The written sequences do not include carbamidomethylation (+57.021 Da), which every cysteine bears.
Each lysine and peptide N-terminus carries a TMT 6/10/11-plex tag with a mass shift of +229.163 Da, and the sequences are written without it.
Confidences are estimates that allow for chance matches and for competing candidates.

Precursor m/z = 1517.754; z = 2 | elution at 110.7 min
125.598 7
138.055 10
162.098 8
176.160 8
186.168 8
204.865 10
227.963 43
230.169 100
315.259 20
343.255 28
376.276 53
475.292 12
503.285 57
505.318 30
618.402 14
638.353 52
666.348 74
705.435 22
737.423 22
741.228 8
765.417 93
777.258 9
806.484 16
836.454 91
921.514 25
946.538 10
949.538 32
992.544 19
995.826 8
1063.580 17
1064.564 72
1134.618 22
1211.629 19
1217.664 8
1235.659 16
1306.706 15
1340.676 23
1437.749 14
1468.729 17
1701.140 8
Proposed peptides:
#1 LCYVALDFEQEMATAAAS[Formyl]TSLEK (85%)
#2 something unlisted (15%)
Modifications: formylation on S18
Neutral mass: 3033.493 Da
Residues whose order the peaks leave open: none
Matched peaks: 230.169 = cleaved tag; 315.259 = a1+; 343.255 = b1+; 376.276 = y1+; 475.292 = a2+; 503.285 = b2+; 505.318 = y2+; 618.402 = y3+; 638.353 = a3+; 666.348 = b3+; 705.435 = y4+; 737.423 = a4+; 765.417 = b4+; 806.484 = y5+; 836.454 = b5+; 921.514 = y6+; 949.538 = b6+; 992.544 = y7+; 1063.580 = y8+; 1064.564 = b7+; 1134.618 = y9+; 1211.629 = b8+; 1217.664 = y10-H2O+; 1235.659 = y10+; 1306.706 = y11+; 1340.676 = b9+; 1437.749 = y12+; 1468.729 = b10+

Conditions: This one is from Drosophila melanogaster. Recorded for this sample: material: embryos; time: 18-24 h after egg laying; extract: anti-HA immunoprecipitation; mixed conditions: BRWD3-HA IP and Oregon-R control IP, 3 replicates each. Cleavage enzyme: trypsin. MS/MS on Orbitrap Fusion, fragmentation by HCD.